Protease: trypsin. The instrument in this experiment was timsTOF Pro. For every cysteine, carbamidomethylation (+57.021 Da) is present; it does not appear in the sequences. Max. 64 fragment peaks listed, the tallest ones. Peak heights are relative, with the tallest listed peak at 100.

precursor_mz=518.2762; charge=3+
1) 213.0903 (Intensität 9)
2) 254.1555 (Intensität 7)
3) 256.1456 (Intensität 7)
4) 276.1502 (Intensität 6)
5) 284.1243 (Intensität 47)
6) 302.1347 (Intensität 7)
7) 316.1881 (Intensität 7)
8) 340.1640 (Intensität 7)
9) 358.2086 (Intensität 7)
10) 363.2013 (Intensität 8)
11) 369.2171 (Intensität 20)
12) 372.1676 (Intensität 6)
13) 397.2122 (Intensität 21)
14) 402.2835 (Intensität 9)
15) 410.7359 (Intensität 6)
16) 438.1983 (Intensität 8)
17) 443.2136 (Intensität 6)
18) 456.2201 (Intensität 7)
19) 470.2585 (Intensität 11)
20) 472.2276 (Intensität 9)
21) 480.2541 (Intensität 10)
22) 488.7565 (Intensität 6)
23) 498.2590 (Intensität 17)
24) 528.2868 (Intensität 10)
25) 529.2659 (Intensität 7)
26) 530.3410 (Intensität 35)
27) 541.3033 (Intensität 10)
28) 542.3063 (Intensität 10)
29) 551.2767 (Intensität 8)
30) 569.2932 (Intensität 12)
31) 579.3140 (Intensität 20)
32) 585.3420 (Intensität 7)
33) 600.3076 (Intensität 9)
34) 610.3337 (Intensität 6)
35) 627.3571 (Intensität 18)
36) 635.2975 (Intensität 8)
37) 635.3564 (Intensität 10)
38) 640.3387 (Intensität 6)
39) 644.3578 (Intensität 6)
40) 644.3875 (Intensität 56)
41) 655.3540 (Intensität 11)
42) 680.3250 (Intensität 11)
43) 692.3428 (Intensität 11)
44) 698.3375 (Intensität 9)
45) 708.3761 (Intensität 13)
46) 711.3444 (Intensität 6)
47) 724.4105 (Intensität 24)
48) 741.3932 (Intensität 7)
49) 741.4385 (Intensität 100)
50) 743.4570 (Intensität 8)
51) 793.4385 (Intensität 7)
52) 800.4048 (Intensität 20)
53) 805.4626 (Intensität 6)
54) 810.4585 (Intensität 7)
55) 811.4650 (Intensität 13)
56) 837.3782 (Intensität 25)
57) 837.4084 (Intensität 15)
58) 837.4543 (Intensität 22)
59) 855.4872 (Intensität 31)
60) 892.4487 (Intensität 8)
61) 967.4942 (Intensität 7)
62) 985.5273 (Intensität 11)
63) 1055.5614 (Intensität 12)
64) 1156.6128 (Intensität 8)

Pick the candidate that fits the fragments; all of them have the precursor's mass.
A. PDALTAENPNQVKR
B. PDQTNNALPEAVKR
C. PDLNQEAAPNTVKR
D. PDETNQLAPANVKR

A

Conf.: high, 99%
Peak annotations: 213.0903 b2 | 284.1243 b3 | 302.1347 TAE internal | 340.1640 PNQ internal | 369.2171 a4 | 397.2122 b4 | 402.2835 y3 | 480.2541 b5-H2O | 498.2590 b5 | 528.2868 y9 2+ | 530.3410 y4 | 541.3033 a6 | 551.2767 b6-H2O | 569.2932 b6 | 627.3571 y5-NH3 | 635.3564 y11 2+ | 644.3875 y5 | 680.3250 b7-H2O | 698.3375 b7 | 724.4105 y6-NH3 | 741.4385 y6 | 855.4872 y7 | 967.4942 y8-NH3 | 1055.5614 y9 | 1156.6128 y10